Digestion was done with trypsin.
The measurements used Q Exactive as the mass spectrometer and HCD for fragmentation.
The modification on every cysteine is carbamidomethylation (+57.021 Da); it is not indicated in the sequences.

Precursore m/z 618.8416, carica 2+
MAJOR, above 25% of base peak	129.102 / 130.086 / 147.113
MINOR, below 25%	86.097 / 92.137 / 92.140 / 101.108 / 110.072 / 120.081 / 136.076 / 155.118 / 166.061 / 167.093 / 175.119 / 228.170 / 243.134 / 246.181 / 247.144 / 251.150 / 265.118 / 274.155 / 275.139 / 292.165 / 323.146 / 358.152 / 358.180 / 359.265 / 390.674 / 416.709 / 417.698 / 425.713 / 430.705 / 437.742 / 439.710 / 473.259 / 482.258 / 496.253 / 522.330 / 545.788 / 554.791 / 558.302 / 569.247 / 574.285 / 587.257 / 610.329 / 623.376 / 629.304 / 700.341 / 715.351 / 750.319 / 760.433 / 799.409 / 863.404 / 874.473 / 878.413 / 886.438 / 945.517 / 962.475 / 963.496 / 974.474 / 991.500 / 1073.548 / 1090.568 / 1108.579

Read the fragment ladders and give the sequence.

With a charge of 2+, the precursor at m/z 618.8416 amounts to 1235.669 Da as a neutral molecule.

For the y series, read from the C-terminus and start from water plus a proton (19.018):
y1 147.113: +128.095 = K
y2 246.181: +99.068 = V
y3 359.265: +113.084 = L/I
y4 522.330: +163.065 = Y
y5 623.376: +101.046 = T
y6 760.433: +137.057 = H
y7 874.473: +114.040 = N
y8 945.517: +71.044 = A
y9 1108.579: +163.062 = Y
Beyond the last y ion, up to the whole peptide (MH+): 128.10 = K

Take a proton (1.007) as the start and read the b series from the N-terminus:
b2 292.165: +291.158 = a gap, perhaps K + Y
b(n) 715.351: +423.186 = an open gap
b(n) 878.413: +163.062 = Y
b(n) 991.500: +113.087 = L/I
b(n) 1090.568: +99.068 = V
Difference between MH+ less water and the last b ion: 128.10 = K

The peptide comes out as KYANHTYLVK, calculated mass 1235.666 Da. These steps cannot tell L from I.

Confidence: confident
Fragment ions: imm L/I = 86.097, a1+ = 101.108, imm H = 110.072, y1-H2O+ = 129.102, y1-NH3+ = 130.086, imm Y = 136.076, y1+ = 147.113, y2-H2O+ = 228.170, y2+ = 246.181, internal TY = 265.118, b2-H2O+ = 274.155, b2-NH3+ = 275.139, b2+ = 292.165, internal ANH = 323.146, b6++ = 358.180, y3+ = 359.265, b7-H2O++ = 430.705, y7++ = 437.742, b7++ = 439.710, y8++ = 473.259, b8++ = 496.253, y4+ = 522.330, b9++ = 545.788, y9++ = 554.791, p-NH3++ = 610.329, y5+ = 623.376, b6+ = 715.351, y6+ = 760.433, y7+ = 874.473, b7+ = 878.413, y8+ = 945.517, b8-NH3+ = 974.474, b8+ = 991.500, b9-NH3+ = 1073.548, b9+ = 1090.568, y9+ = 1108.579